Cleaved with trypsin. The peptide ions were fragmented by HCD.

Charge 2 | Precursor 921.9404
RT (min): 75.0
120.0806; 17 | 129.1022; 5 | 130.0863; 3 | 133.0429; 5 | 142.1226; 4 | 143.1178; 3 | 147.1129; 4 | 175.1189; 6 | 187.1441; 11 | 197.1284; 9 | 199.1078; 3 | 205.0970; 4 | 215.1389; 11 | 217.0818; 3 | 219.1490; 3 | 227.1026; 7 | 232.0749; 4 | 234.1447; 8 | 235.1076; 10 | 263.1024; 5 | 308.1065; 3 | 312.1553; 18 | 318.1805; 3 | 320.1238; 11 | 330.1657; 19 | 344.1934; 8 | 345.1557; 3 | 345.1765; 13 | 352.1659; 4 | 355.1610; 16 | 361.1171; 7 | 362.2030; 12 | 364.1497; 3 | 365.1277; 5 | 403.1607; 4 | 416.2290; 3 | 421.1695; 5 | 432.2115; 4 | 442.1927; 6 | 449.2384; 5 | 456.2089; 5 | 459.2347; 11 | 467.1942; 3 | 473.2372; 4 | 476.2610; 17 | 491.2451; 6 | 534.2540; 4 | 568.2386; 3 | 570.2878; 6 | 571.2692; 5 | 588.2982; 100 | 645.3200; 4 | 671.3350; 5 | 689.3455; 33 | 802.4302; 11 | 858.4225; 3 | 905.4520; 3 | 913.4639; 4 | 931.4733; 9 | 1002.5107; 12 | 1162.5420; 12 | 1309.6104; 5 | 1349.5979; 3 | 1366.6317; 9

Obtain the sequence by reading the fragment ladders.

A precursor at m/z 921.9404 with charge 2+ means a neutral mass of 1841.866 Da.

The y ions, taken from the C-terminus, build up from water plus a proton (19.018):
y1 147.1129: +128.0951 = K
y2 234.1447: +87.0318 = S
y3 362.2030: +128.0583 = Q
y4 491.2451: +129.0421 = E
y5 588.2982: +97.0531 = P
y6 689.3455: +101.0473 = T
y7 802.4302: +113.0847 = L/I
y8 931.4733: +129.0431 = perhaps E
y9 1002.5107: +71.0374 = A
y10 1162.5420: +160.0313 = C(+57.02)
y11 1309.6104: +147.0684 = F
y12 1366.6317: +57.0213 = G
From the last y ion to the intact peptide (MH+): 476.24 = an open gap

Starting from a proton (1.007), the b series reads from the N-terminus:
b2 215.1389: +214.1316 = a gap that fits L/I + T (order open)
b3 330.1657: +115.0268 = D
b5 534.2540: +204.0883 = a gap that fits F + G (order open)

Between the cleavages of b 330.1657 and y 1366.6317, by the precursor mass: 147.08 = F

That gives {214.1316}DFGFC[Carbamidomethyl]A{129.0431}LTPEQSK; these steps do not settle the rest. Each L may be isoleucine.

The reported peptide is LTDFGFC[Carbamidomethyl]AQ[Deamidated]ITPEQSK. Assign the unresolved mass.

214.1316 = LT (calculated 214.132)
129.0431 = Q[Deamidated] (calculated 129.043)
Peptide mass: 1841.851 Da (calculated).

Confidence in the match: 99%
Marked peaks: y1 +K (147.11) | y2 +S (234.14) | y3 +Q (362.20) | y4 +E (491.25) | y5 +P (588.30) | y6 +T (689.35) | y7 +I (802.43) | y8 +Q[Deamidated] (931.47) | y9 +A (1002.51) | y10 +C[Carbamidomethyl] (1162.54) | y11 +F (1309.61) | y12 +G (1366.63) | b2 +LT (215.14) | b3 +D (330.17) | b5 +FG (534.25) | y1-H2O (129.10) | y1-NH3 (130.09) | y3-H2O (344.19) | y3-NH3 (345.18) | y4-H2O (473.24) | y5-H2O (570.29) | y5-NH3 (571.27) | y6-H2O (671.34) | y8-H2O (913.46) | y12-NH3 (1349.60) | b2-H2O (197.13) | b3-H2O (312.16) | a2 (187.14) | internal TP (199.11) | internal FG (205.10) | internal TD (217.08) | internal PE (227.10) | internal C[Carbamidomethyl]A (232.07) | internal DF-CO (235.11) | internal DF (263.10) | internal FC[Carbamidomethyl] (308.11) | internal DFG (320.12) | internal FGF (352.17) | internal PEQ (355.16) | internal C[Carbamidomethyl]AQ[Deamidated] (361.12) | internal TDF (364.15) | internal GFC[Carbamidomethyl] (365.13) | internal TDFG (421.17) | internal PEQS (442.19) | internal TPEQ (456.21) | internal DFGF (467.19) | immonium F (120.08) | immonium C(cam) (133.04)